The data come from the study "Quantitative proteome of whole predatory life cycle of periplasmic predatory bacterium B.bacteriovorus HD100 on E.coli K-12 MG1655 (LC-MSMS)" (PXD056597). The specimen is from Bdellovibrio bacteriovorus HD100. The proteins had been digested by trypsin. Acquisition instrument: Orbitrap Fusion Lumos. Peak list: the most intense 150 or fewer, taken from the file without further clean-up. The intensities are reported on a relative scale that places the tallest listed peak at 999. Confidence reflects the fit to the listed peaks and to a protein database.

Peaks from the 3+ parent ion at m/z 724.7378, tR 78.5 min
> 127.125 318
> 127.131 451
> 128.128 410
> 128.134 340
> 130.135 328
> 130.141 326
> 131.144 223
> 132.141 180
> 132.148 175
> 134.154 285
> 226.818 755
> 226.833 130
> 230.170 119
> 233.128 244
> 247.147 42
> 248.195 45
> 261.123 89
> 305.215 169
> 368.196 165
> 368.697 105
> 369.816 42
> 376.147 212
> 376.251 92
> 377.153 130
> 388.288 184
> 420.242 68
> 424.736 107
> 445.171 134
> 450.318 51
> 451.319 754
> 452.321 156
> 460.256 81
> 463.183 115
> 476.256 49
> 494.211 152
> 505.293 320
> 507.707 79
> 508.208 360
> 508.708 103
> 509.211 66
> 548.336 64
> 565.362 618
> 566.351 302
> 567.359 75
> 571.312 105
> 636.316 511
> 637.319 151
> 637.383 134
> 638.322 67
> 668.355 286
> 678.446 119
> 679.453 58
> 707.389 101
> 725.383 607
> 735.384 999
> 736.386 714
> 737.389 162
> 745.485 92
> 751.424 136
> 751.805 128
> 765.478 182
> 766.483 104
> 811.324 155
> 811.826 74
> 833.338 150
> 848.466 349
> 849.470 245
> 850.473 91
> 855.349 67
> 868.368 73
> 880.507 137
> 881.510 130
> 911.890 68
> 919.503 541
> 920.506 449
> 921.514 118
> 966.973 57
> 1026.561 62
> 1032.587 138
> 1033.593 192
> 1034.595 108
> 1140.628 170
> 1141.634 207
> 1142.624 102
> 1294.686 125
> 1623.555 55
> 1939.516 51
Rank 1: [TMTpro]-DSEVIALPYDSLNK[TMTpro] (99%)
Modifications: a TMTpro tag on the N-terminus and a TMTpro tag on K14 | Precursor mass error: -2.5 ppm | Share of listed intensity explained: 63% | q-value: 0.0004 | Protein: Cyclic nucleotide-binding domain-containing protein (Bd2098, Q6MLB6) | Location: 73-86 | Taxon: Bdellovibrio bacteriovorus | Observed mass: 2171.192 Da
Matched peaks: [(735.384, "b4"), (451.319, "y1"), (736.386, "b4 iso1"), (565.362, "y2"), (919.503, "b6"), (636.316, "b3"), (127.131, "reporter ion"), (920.506, "b6 iso1"), (128.128, "reporter ion"), (848.466, "b5"), (128.134, "reporter ion"), (130.135, "reporter ion"), (130.141, "reporter ion"), (127.125, "reporter ion"), (134.154, "reporter ion"), (849.470, "b5 iso1"), (233.128, "internal-PY-CO"), (131.144, "reporter ion"), (376.147, "internal-PYD"), (1141.634, "y7 iso1"), (765.478, "y4"), (132.141, "reporter ion"), (132.148, "reporter ion"), (1140.628, "y7"), (305.215, "intact tag"), (737.389, "b4 iso2"), (452.321, "y1 iso1"), (637.319, "b3 iso1"), (1032.587, "b7"), (880.507, "y5"), (881.510, "y5 iso1"), (678.446, "y3"), (921.514, "b6 iso2"), (463.183, "internal-PYDS"), (766.483, "y4 iso1"), (707.389, "a4"), (850.473, "b5 iso2"), (261.123, "internal-PY"), (420.242, "b1"), (638.322, "b3 iso2"), (548.336, "y2-NH3"), (679.453, "y3 iso1")]